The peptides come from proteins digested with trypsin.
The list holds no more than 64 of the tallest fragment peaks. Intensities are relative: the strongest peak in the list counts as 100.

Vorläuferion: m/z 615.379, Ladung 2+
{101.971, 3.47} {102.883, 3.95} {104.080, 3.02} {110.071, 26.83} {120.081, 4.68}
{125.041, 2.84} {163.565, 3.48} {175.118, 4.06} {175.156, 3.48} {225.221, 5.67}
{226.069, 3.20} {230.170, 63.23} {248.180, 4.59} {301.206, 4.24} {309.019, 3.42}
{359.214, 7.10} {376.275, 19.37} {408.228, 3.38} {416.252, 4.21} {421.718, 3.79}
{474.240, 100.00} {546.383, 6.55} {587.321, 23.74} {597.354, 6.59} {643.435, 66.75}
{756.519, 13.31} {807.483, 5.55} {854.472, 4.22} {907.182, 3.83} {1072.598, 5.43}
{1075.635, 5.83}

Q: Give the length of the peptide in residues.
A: Its length is 7 residues.

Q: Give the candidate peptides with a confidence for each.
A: {"(tmt)-EDIPGLK(tmt)": 0.98}

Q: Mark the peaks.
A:
| m/z | ion |
|---|---|
| 376.275 | y1 |
| 546.383 | y3 |
| 643.435 | y4 |
| 756.519 | y5 |
| 359.214 | b1 |
| 474.240 | b2 |
| 587.321 | b3 |
| 854.472 | b6 |
| 230.170 | tag ion |